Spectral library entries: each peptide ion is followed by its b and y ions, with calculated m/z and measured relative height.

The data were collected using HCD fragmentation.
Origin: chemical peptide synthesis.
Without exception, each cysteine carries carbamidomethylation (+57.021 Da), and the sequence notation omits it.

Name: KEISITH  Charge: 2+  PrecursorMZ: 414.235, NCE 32
156.077[1000] [y1]
257.124[550] [y2]
258.145[40] [b2]
370.208[80] [y3]
371.229[50] [b3]
457.241[240] [y4]
458.261[60] [b4]
570.325[260] [y5]
672.393[20] [b6]
699.367[220] [y6]

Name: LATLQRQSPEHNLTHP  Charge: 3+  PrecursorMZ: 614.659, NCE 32
116.071[1000] [y1]
185.128[470] [b2]
253.130[210] [y2]
286.176[140] [b3]
354.177[50] [y3]
359.685[80] [y6^2+]
472.733[90] [y8^2+]
581.304[120] [y5]
631.336[210] [b11^2+]
658.329[50] [y11^2+]
688.357[430] [b12^2+]
718.363[70] [y6]
722.358[150] [y12^2+]
744.900[330] [b13^2+]
778.900[230] [y13^2+]
795.423[400] [b14^2+]
829.424[560] [y14^2+]
847.406[90] [y7]
863.953[190] [b15^2+]
864.942[450] [y15^2+]
898.510[160] [b8]
944.458[90] [y8]
1124.606[240] [b10]

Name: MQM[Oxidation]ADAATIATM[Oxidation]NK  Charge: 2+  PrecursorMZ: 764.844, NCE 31
260.106[1000] [b2]
261.156[130] [y2]
407.142[410] [b3]
408.191[200] [y3]
478.179[70] [b4]
509.239[430] [y4]
580.276[590] [y5]
593.206[70] [b5]
664.243[40] [b6]
693.360[260] [y6]
794.408[450] [y7]
865.445[380] [y8]
936.482[340] [y9]
1051.509[450] [y10]
1122.546[500] [y11]
1269.581[330] [y12]

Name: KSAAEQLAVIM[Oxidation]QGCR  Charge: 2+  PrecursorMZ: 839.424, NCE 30
175.119[167] [y1]
287.171[167] [b3]
358.208[250] [b4]
392.171[167] [y3]
487.251[333] [b5]
520.230[167] [y4]
615.310[167] [b6]
667.265[417] [y5]
728.394[500] [b7]
780.349[667] [y6]
799.431[500] [b8]
879.418[500] [y7]
898.499[333] [b9]
950.455[1000] [y8]
1011.583[167] [b10]
1063.539[500] [y9]
1191.597[333] [y10]
1320.640[167] [y11]
1462.714[167] [y13]

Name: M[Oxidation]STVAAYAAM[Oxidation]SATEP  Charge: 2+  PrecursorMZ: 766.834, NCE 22
116.071[1000] [y1]
245.113[150] [y2]
506.228[160] [b5]
577.265[450] [b6]
740.328[430] [b7]
793.340[170] [y8]
882.403[220] [b9]
1029.438[160] [b10]
1187.507[150] [b12]
1417.597[220] [b14]

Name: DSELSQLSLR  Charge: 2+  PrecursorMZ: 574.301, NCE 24
175.119[60] [y1]
203.066[120] [b2]
288.203[90] [y2]
332.109[460] [b3]
352.208[20] [y6^2+]
375.235[300] [y3]
408.751[30] [y7^2+]
445.193[170] [b4]
473.272[40] [y8^2+]
488.319[250] [y4]
516.788[10] [y9^2+]
532.225[70] [b5]
616.378[270] [y5]
660.284[40] [b6]
703.410[1000] [y6]
773.368[50] [b7]
816.494[420] [y7]
860.400[20] [b8]
945.536[110] [y8]

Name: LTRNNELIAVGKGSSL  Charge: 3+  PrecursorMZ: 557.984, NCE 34
132.102[90] [y1]
186.124[360] [b3^2+]
215.139[30] [b2]
219.134[60] [y2]
243.145[20] [b4^2+]
300.167[50] [b5^2+]
363.187[10] [y4]
364.688[340] [b6^2+]
371.240[30] [b3]
421.230[120] [b7^2+]
477.772[30] [b8^2+]
485.283[30] [b4]
491.282[160] [y5]
548.304[750] [y6]
599.326[150] [b5]
647.372[400] [y7]
718.409[570] [y8]
727.410[10] [b14^2+]
728.369[1000] [b6]
831.493[150] [y9]
841.453[810] [b7]
944.578[10] [y10]
954.537[110] [b8]
1025.574[90] [b9]

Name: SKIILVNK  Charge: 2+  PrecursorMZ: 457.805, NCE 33
147.113[690] [y1]
216.134[1000] [b2]
261.156[950] [y2]
329.218[470] [b3]
360.224[510] [y3]
414.289[110] [y7^2+]
442.302[140] [b4]
473.308[560] [y4]
555.386[80] [b5]
586.392[880] [y5]
654.455[60] [b6]
699.476[990] [y6]

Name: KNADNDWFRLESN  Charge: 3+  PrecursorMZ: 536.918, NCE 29
133.061[900] [y1]
220.093[600] [y2]
243.145[40] [b2]
272.130[10] [b5^2+]
314.182[60] [b3]
329.643[50] [b6^2+]
349.135[20] [y3]
383.198[30] [y6^2+]
422.683[70] [b7^2+]
429.209[150] [b4]
462.219[30] [y4]
476.238[30] [y7^2+]
543.252[110] [b5]
574.268[290] [b9^2+]
618.321[310] [y5]
630.810[200] [b10^2+]
658.279[1000] [b6]
695.331[880] [b11^2+]
738.847[480] [b12^2+]
765.389[780] [y6]
844.358[120] [b7]
951.468[70] [y7]
1147.528[30] [b9]

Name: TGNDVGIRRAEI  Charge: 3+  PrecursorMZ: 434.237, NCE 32
132.102[20] [y1]
159.076[90] [b2]
388.146[10] [b4]
407.748[90] [y7^2+]
457.283[510] [y8^2+]
488.283[20] [y4]
514.796[140] [y9^2+]
520.783[20] [b10^2+]
571.817[380] [y10^2+]
600.328[1000] [y11^2+]

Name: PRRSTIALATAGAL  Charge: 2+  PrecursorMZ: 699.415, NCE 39
132.102[510] [y1]
203.139[310] [y2]
254.161[130] [b2]
260.160[130] [y3]
331.198[60] [y4]
391.735[620] [b7^2+]
410.262[60] [b3]
432.245[40] [y5]
448.277[750] [b8^2+]
483.796[900] [b9^2+]
534.320[660] [b10^2+]
569.838[410] [b11^2+]
598.342[1000] [b5]
711.426[60] [b6]
782.463[120] [b7]
895.547[90] [b8]
966.584[100] [b9]
1195.691[50] [b12]